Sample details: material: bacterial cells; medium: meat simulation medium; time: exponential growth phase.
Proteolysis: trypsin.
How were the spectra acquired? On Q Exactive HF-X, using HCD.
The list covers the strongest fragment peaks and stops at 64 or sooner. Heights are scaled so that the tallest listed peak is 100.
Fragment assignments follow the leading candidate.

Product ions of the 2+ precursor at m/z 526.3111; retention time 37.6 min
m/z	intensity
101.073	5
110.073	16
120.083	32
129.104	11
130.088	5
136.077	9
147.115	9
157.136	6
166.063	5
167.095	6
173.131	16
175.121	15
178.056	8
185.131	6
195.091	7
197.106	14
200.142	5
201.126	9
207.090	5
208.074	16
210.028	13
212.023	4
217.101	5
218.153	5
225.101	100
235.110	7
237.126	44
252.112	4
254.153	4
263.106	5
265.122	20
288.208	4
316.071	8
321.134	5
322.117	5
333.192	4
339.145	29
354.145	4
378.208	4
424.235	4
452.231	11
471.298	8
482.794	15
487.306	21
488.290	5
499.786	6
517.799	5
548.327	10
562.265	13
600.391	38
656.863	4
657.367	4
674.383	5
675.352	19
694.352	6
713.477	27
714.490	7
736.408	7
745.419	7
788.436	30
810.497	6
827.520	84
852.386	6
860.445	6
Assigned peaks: immonium Q at 101.073, immonium H at 110.073, internal IA-CO at 157.136, y1 at 175.121, internal IA at 185.131, a2 at 197.106, b2-H2O at 207.090, b2 at 225.101, internal HN at 252.112, y2 at 288.208, b3-H2O at 321.134, b3-NH3 at 322.117, b3 at 339.145, a4 at 424.235, b4 at 452.231, y8++ at 482.794, y4 at 487.306, p-NH3++ at 517.799, y5 at 600.391, y6 at 713.477, y7-NH3 at 810.497, y7 at 827.520
Putative peptide: SHNIIAQLR 0.99
Modified residues: none | Molecular formula: C45H78N16O13 | Calculated monoisotopic mass: 1050.5934 Da | Mass error: +13.5 ppm | Explained intensity: 51% | Backbone bonds with an ion: 7 of 8 | Observed mass: 1050.608 Da
Apparently also in the isolation window: TYLINDASR, 2+, precursor 526.78. Ions: b2 at 265.122, y3 at 333.192, b3 at 378.208, y5 at 562.265, y6 at 675.352, y7 at 788.436